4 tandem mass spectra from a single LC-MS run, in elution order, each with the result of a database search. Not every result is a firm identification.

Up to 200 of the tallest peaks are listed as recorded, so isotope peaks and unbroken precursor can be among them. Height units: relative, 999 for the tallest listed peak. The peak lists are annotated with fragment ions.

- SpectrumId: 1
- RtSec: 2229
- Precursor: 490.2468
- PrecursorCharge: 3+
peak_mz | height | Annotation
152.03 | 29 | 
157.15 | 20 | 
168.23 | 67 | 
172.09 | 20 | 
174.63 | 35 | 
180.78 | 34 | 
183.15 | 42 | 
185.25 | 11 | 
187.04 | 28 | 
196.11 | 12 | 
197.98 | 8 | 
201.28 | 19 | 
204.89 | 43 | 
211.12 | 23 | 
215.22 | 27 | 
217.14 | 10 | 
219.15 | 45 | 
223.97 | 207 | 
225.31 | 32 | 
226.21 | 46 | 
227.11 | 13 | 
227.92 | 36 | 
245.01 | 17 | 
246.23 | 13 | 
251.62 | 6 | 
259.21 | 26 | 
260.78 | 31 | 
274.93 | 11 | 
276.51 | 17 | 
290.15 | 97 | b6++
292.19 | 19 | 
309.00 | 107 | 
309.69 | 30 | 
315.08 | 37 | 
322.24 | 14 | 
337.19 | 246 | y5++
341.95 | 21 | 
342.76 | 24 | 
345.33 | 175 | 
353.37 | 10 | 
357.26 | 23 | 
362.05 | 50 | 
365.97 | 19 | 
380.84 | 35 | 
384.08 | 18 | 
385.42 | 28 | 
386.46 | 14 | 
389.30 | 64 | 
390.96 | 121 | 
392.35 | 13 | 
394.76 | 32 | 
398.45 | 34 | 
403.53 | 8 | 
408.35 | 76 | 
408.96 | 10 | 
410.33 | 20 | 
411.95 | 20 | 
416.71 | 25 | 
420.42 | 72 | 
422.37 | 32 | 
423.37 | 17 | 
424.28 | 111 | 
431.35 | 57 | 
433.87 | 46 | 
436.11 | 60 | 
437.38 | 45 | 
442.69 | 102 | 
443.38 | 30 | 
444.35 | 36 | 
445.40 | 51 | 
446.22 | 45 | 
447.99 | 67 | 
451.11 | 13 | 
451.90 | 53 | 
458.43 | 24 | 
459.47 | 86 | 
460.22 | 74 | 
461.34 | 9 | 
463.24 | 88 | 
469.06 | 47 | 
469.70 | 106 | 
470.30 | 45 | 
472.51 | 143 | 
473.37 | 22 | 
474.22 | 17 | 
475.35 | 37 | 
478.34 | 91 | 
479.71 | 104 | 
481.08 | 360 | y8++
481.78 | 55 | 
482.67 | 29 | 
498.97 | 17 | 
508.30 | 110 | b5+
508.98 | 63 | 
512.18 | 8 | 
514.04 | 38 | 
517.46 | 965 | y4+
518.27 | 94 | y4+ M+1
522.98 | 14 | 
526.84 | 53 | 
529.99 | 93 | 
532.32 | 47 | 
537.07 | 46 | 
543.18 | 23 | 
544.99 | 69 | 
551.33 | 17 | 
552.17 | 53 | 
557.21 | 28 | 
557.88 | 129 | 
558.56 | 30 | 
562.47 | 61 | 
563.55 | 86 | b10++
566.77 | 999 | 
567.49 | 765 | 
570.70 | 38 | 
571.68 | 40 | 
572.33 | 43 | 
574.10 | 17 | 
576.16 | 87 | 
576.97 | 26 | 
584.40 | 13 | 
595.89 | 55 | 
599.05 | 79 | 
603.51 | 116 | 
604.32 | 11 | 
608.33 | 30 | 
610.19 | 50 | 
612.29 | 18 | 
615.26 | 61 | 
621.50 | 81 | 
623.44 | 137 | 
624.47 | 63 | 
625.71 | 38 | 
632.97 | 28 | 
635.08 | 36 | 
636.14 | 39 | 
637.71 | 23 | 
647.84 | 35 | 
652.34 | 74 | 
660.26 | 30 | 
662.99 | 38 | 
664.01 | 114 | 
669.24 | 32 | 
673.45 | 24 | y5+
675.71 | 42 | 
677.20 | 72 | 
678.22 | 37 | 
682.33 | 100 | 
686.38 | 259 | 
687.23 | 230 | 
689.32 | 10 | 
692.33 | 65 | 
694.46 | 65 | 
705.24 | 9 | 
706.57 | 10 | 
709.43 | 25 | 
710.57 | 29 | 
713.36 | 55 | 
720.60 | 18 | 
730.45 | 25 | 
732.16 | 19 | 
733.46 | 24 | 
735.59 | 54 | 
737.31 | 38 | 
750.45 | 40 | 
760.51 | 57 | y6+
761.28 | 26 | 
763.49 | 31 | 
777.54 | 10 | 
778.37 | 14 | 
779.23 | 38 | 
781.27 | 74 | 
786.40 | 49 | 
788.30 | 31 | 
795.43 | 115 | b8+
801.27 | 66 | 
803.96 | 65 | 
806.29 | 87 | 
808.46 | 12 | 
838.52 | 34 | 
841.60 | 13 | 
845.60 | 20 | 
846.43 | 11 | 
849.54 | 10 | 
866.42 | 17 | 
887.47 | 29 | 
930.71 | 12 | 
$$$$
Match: AQPPNAESRC[+71.0371]APR picked at isotope +1, speculative
Measured neutral mass: 1467.719 Da (M+1 peak)

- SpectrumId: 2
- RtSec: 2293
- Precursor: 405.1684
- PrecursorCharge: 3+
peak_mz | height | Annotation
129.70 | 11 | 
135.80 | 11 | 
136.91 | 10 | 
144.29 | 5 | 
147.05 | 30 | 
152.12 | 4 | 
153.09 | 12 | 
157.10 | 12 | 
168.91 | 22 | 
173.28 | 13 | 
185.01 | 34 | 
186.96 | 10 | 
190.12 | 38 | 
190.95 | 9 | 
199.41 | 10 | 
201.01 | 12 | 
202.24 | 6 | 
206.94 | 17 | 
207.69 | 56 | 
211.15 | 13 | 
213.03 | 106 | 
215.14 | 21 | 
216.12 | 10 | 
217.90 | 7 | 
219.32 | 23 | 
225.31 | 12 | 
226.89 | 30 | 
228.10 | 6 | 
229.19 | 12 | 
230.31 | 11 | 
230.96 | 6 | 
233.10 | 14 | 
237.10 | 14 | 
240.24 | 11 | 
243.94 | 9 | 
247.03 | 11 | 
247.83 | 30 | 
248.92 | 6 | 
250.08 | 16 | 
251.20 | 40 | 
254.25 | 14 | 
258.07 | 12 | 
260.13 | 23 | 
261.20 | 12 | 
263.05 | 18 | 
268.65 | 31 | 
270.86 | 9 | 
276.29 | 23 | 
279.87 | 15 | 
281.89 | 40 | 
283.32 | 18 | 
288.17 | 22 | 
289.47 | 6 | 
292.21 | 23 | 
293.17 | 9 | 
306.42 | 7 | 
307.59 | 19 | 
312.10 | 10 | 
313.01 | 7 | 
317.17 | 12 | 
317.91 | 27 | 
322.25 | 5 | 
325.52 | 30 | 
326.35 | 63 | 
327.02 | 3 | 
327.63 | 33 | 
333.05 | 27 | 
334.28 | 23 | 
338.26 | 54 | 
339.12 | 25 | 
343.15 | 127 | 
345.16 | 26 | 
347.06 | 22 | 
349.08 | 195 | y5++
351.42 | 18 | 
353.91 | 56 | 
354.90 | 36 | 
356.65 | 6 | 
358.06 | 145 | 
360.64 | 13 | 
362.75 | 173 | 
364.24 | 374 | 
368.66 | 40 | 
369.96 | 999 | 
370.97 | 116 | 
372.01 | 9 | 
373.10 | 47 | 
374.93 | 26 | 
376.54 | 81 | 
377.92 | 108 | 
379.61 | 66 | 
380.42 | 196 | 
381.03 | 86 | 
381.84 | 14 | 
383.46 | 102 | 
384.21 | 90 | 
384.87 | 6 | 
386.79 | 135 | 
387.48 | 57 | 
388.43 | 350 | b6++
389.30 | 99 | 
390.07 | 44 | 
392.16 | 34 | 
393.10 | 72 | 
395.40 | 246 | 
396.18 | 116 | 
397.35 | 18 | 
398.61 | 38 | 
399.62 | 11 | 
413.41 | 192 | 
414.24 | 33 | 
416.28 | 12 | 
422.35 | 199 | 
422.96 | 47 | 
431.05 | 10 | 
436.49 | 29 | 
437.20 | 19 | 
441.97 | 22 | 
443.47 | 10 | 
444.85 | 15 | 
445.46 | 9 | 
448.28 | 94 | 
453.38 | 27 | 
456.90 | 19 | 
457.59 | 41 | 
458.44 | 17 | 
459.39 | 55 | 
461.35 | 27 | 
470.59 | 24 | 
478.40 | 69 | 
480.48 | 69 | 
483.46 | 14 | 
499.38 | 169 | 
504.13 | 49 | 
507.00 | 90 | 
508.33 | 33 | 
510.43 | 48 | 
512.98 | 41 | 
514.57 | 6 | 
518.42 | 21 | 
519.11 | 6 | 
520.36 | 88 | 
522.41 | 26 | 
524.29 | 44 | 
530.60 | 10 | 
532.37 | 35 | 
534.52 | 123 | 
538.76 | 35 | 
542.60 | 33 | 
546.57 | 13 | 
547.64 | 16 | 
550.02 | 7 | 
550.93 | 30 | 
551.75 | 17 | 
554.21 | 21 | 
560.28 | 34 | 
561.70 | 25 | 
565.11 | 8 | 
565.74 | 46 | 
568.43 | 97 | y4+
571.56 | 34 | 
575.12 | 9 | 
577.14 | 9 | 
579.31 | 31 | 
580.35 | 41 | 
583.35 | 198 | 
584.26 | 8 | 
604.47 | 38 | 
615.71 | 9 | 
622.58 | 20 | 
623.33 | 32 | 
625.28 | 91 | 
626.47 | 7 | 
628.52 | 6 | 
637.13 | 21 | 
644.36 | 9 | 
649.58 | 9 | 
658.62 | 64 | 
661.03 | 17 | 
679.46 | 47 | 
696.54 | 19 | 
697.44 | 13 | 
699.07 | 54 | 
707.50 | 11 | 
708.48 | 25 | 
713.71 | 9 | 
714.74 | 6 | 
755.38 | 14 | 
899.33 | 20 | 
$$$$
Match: QEEEEMDFR picked at isotope +1, good
Formula: C49H73N13O21S
Source protein: RAC-alpha serine/threonine-protein kinase (AKT1, P31749)
Location: 113-121
Measured neutral mass: 1212.483 Da (M+1 peak)

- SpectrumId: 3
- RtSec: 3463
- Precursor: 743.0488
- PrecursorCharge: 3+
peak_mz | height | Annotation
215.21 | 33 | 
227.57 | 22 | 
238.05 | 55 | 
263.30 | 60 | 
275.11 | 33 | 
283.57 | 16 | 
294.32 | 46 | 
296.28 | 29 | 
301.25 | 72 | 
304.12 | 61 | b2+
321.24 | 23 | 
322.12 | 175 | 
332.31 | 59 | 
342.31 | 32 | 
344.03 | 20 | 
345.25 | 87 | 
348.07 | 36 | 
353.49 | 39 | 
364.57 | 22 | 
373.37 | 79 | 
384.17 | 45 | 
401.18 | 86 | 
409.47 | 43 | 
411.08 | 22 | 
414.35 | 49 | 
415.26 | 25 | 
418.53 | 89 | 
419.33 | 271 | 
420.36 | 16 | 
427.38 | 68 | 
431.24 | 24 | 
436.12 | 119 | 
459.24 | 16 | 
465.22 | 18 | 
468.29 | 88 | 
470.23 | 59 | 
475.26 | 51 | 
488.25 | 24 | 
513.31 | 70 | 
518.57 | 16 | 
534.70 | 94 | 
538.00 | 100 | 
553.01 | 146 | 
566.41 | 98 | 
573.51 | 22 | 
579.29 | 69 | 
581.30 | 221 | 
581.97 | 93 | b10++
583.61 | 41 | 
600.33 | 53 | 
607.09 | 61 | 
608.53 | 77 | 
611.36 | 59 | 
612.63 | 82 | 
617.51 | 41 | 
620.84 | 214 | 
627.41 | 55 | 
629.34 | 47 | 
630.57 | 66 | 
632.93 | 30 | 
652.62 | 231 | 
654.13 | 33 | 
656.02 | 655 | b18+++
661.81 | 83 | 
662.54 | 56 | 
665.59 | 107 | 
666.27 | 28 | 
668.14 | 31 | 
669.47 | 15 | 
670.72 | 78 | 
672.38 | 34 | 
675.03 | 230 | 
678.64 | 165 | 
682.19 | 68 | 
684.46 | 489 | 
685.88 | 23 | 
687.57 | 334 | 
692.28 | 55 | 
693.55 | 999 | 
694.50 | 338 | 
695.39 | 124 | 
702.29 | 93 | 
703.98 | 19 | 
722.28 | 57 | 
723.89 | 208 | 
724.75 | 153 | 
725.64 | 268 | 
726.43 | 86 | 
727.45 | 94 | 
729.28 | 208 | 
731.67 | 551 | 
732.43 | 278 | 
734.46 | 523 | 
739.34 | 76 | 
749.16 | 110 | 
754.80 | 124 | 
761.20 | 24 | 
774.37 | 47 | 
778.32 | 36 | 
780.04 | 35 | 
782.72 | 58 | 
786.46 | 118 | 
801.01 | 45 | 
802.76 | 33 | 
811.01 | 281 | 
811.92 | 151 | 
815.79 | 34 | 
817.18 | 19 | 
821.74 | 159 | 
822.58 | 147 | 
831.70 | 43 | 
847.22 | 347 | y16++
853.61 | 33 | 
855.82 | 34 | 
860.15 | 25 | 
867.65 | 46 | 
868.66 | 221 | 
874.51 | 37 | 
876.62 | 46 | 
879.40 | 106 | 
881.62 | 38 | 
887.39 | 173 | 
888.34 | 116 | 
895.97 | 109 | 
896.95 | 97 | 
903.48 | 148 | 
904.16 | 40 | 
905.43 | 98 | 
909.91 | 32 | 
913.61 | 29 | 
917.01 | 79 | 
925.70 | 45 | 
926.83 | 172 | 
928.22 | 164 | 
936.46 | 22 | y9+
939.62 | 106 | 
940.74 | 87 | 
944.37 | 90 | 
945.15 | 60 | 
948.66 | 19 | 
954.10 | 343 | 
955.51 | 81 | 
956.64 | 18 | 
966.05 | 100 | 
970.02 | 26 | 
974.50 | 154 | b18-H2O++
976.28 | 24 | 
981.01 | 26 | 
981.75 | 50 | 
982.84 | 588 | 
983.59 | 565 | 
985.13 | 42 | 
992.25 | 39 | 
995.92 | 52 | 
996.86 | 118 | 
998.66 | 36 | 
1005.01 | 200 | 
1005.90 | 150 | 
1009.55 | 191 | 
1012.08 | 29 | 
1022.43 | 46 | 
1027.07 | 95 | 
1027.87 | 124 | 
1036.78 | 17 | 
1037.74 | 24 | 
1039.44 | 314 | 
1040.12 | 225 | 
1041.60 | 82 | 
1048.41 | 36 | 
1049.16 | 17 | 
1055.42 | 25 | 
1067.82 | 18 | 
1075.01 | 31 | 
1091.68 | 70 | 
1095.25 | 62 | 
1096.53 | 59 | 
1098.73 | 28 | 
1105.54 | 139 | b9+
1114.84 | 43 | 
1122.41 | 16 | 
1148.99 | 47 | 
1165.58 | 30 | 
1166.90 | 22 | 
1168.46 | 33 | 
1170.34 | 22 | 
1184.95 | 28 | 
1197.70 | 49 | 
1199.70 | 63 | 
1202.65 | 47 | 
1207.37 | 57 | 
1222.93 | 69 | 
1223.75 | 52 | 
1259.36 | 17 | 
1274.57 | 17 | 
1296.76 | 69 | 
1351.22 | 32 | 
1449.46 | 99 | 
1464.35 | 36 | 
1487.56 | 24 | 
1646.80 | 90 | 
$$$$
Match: RFVMEVEVDGQKFQGAGSNK picked at isotope +1, tentative; alternatively DLQHSTNTKIQIINGESEAK picked at isotope +1, speculative
Measured neutral mass: 2226.125 Da (M+1 peak)

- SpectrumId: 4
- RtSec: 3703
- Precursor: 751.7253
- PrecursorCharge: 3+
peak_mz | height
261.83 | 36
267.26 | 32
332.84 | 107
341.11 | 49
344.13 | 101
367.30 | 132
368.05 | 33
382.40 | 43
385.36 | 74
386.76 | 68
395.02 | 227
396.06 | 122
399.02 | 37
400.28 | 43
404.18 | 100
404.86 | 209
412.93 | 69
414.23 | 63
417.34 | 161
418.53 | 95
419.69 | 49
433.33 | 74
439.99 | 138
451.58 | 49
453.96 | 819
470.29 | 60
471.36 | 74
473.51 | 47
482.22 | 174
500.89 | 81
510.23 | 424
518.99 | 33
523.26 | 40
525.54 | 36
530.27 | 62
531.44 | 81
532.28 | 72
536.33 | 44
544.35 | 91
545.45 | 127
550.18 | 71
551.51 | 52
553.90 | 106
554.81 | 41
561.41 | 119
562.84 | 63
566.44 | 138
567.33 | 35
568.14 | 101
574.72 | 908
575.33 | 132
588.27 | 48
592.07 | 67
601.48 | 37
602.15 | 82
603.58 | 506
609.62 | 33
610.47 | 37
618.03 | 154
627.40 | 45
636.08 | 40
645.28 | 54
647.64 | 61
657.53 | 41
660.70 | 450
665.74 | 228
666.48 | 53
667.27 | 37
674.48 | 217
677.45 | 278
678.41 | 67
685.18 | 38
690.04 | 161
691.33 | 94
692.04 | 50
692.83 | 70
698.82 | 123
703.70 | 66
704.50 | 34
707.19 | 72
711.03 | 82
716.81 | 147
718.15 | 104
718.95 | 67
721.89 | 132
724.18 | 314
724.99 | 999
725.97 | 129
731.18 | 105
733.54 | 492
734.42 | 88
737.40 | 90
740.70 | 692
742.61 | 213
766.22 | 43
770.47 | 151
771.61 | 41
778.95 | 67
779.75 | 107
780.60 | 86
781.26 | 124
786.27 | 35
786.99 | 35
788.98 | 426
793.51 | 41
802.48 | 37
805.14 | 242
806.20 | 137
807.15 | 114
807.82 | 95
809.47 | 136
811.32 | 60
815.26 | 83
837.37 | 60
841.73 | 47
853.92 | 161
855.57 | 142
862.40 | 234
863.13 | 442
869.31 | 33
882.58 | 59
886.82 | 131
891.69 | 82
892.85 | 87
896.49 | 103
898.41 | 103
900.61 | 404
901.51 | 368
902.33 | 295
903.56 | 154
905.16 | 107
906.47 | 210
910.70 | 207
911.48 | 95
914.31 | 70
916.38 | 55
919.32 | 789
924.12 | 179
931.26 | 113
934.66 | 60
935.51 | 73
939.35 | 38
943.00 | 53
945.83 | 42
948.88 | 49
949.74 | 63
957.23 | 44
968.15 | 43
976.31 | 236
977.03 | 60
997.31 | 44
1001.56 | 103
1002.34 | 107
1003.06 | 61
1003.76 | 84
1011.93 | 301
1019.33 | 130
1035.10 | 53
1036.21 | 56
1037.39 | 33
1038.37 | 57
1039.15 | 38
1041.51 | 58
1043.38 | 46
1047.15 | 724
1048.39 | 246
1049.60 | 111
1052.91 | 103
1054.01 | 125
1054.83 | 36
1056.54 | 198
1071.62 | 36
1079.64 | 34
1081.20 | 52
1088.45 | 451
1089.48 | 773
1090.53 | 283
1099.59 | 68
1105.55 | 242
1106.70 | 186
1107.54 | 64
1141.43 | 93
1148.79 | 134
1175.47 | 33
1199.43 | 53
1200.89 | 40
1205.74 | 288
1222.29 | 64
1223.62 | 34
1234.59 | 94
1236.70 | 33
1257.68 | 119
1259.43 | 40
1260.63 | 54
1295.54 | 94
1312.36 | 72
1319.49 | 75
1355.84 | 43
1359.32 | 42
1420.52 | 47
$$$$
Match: unidentified
Measured neutral mass: 2252.154 Da

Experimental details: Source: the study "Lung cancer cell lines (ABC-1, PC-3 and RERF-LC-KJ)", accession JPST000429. Sample organism: Homo sapiens. Recorded for this sample: strain: ABC-1; material: cells; health: lung adenocarcinoma. Cleavage enzyme: trypsin. Measured on LTQ Orbitrap (CID). Fragment tolerance: 0.5 m/z.